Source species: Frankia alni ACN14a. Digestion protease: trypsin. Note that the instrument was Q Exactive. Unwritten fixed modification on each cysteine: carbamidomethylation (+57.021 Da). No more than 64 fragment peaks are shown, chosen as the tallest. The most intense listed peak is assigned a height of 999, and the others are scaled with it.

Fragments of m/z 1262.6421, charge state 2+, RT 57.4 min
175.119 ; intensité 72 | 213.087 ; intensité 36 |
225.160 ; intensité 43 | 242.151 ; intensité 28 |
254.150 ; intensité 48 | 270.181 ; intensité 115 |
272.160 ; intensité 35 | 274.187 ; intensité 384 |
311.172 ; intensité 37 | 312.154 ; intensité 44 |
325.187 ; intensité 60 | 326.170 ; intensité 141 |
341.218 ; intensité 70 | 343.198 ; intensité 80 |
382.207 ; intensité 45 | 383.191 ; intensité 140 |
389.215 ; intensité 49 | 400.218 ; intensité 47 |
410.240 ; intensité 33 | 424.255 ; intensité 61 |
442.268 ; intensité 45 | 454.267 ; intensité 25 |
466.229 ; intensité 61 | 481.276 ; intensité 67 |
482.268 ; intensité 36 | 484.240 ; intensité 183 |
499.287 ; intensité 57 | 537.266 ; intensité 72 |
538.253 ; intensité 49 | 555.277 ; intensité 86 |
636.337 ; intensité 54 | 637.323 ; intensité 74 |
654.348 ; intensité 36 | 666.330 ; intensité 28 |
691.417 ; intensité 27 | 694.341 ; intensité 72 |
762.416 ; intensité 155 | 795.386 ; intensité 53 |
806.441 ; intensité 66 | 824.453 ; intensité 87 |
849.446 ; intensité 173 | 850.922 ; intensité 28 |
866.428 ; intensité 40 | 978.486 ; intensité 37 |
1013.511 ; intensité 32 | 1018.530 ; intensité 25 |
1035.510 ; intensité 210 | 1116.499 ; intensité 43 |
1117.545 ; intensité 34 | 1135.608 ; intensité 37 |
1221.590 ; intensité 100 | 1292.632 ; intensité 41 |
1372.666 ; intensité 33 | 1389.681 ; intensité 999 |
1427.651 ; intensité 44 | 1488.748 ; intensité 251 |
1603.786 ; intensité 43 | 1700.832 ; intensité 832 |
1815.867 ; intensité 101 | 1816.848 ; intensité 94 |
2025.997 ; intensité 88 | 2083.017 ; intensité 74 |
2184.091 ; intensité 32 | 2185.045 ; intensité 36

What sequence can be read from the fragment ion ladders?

The neutral mass calculated from the precursor m/z 1262.6421 and charge 2+ is 2523.270 Da.

Take water plus a proton (19.018) as the start and read the y series from the C-terminus:
y1 175.119: +156.101 = R
y2 274.187: +99.068 = V
y3 389.215: +115.028 = D
y? 762.416: +373.201 = a gap of unknown composition
y? 849.446: +87.030 = S
y? 978.486: +129.040 = E
y? 1035.510: +57.024 = G
y? 1221.590: +186.080 = W
y? 1292.632: +71.042 = A
y? 1389.681: +97.049 = P
y? 1488.748: +99.067 = V
y? 1603.786: +115.038 = D
y? 1700.832: +97.046 = P
y? 1815.867: +115.035 = D
y? 2025.997: +210.130 = perhaps L/I + P (order unknown)
y? 2083.017: +57.020 = G
Subtract the last y ion from the whole peptide (MH+): 441.26 = a gap of unknown composition

b ladder from the N-terminus, baseline proton = 1.007:
b? 270.181: +269.174 = perhaps L/I + R (order unknown)
b? 341.218: +71.037 = A
b? 442.268: +101.050 = T
b? 499.287: +57.019 = G
b? 824.453: +325.166 = a gap of unknown composition
b? 1135.608: +311.155 = a gap of unknown composition

That gives {269.174}ATG{210.130}DPDVPAWGES{373.201}DVR; these steps do not settle the rest.

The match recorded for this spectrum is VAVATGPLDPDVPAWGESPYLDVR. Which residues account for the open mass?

VAV accounts for the 269.174 gap (calc. 269.174).
PL accounts for the 210.130 gap (calc. 210.137).
PYL accounts for the 373.201 gap (calc. 373.200).
Whole peptide: calculated 2523.265 Da, measured 2523.270.

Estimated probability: 0.99
Identified fragments:
175.12 → y1+
213.09 → DP internal
242.15 → AVA internal
254.15 → VAT-H2O internal
270.18 → b3+
272.16 → VAT internal
274.19 → y2+
312.15 → PDV internal
326.17 → PLD internal
341.22 → b4+
343.20 → AVAT internal
383.19 → GPLD internal
389.22 → y3+
424.26 → b5-H2O+
442.27 → b5+
481.28 → b6-H2O+
499.29 → b6+
538.25 → PLDPD internal
637.32 → PLDPDV internal
666.33 → PDVPAW internal
691.42 → b8-H2O+
762.42 → y6+
806.44 → b9-H2O+
824.45 → b9+
849.45 → y7+
850.92 → y15++
978.49 → y8+
1013.51 → y18++
1018.53 → b11-H2O+
1035.51 → y9+
1135.61 → b12+
1221.59 → y10+
1292.63 → y11+
1372.67 → y12-NH3+
1389.68 → y12+
1488.75 → y13+
1603.79 → y14+
1700.83 → y15+
1815.87 → y16+
2026.00 → y18+
2083.02 → y19+